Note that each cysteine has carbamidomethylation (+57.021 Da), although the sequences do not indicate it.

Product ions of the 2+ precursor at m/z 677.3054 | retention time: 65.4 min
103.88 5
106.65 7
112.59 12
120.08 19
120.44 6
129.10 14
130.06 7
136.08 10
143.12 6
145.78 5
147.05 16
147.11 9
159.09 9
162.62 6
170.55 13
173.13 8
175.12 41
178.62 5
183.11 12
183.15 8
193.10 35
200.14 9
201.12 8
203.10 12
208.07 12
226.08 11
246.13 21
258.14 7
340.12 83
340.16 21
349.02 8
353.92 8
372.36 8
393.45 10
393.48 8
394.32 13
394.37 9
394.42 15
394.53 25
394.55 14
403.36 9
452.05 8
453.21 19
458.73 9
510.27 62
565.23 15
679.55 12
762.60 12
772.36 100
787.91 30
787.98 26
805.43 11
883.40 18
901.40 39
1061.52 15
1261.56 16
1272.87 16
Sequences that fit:
1. [Gln->pyro-Glu]-QNNLEFDSFTR (almost certain)
Formula: C59H84N16O21
Mass error: -2.5 ppm
Bonds covered: 6 of 10
Residues the ladder does not order: Q1-N2, F6-D7, S8-T10
Labelled peaks: y1 = 175.12 | y4 = 510.27 | y6 = 772.36 | y7 = 901.40 | b2 = 226.08 | b3 = 340.12 | b4 = 453.21 | y7-H2O = 883.40 | b2-H2O = 208.07 | b5-NH3 = 565.23 | imm(F) = 120.08

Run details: Source organism: Schistosoma mansoni. Sample details: material: esophageal fragment of adult worm; time: adult, 45 days after mouse infection. The sample was digested using trypsin. The peptides were measured on Q Exactive HF.